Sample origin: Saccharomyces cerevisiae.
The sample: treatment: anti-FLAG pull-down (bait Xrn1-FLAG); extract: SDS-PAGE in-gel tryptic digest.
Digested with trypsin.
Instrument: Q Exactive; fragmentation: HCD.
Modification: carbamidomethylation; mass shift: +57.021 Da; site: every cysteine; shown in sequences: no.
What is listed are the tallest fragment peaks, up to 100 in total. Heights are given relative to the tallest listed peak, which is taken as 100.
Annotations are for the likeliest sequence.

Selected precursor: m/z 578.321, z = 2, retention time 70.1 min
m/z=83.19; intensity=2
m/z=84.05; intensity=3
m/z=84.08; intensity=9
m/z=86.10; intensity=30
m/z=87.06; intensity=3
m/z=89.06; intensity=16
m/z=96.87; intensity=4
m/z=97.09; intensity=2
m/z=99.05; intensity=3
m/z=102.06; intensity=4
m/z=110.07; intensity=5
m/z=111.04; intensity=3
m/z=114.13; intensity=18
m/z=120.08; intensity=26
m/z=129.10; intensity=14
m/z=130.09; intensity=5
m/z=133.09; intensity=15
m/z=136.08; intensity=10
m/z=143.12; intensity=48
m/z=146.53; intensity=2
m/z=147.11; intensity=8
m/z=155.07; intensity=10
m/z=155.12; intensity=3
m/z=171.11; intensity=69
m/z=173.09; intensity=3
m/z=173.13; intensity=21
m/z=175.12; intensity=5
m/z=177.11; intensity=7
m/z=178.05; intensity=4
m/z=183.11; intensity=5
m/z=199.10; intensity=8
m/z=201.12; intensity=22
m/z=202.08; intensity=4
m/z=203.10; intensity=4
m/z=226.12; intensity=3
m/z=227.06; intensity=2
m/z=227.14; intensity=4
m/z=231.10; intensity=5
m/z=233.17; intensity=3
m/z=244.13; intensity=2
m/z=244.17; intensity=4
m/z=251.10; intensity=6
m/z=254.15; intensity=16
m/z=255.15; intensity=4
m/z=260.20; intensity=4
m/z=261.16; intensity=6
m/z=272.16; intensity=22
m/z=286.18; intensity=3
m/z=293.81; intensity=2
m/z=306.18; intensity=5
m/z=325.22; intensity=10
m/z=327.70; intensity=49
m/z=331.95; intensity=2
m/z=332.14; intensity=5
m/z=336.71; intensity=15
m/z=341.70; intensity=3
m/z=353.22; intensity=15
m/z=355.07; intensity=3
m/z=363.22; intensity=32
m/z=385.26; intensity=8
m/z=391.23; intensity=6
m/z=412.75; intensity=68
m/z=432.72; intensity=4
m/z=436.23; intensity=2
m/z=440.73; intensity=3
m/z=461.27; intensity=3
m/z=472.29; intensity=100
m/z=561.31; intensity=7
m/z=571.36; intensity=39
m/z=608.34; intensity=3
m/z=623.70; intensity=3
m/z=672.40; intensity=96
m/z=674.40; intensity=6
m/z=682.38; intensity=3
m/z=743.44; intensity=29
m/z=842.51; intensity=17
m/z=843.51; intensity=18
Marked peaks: none
Sequence: no peptide assigned
Precursor neutral mass: 1154.627 Da